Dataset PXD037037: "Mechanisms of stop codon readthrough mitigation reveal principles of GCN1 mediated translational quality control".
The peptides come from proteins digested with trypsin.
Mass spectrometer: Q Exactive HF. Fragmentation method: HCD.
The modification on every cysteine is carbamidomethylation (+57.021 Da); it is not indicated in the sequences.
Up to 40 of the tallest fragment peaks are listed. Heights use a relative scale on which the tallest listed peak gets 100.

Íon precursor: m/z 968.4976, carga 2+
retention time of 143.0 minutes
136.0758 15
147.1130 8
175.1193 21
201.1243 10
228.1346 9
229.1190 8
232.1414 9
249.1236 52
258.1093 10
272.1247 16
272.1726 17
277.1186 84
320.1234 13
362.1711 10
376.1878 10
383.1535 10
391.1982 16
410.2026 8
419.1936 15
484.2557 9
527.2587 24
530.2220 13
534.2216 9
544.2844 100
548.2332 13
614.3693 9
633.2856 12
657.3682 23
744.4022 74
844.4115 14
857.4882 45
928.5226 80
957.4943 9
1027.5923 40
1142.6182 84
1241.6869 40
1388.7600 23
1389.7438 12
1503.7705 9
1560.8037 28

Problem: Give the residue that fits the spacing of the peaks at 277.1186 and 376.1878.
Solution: Gap: 99.0692 | Match: valine (V) | Residue mass: 99.0684

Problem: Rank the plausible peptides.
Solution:
#1 FEVGDFVDVAISLPSQGR [99%]

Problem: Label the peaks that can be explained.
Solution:
175.12: y1+
232.14: y2+
544.28: y5+
657.37: y6+
744.40: y7+
857.49: y8+
928.52: y9+
1027.59: y10+
1142.62: y11+
1241.69: y12+
1388.76: y13+
1503.77: y14+
1560.80: y15+
277.12: b2+
376.19: b3+
548.23: b5+
527.26: y5-NH3+
530.22: b5-H2O+
249.12: a2+
201.12: internal-IS
229.12: internal-EV
272.12: internal-VGD
320.12: internal-GDF
362.17: internal-DFV
419.19: internal-VGDF

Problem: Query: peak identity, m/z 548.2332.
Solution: m/z 548.2332 is labelled b5+, which refers to the first 5 residues (FEVGD), charge 1+.

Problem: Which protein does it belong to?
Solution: Probable histone deacetylase complex subunit SAP18 (C16C10.4, Q09250, Caenorhabditis elegans), residues 127 to 144.

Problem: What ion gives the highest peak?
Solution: The peak at m/z 544.2844 is assigned to y5+, which represents the last 5 residues (PSQGR), charge 1+.

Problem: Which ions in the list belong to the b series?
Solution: b2, b3 and b5.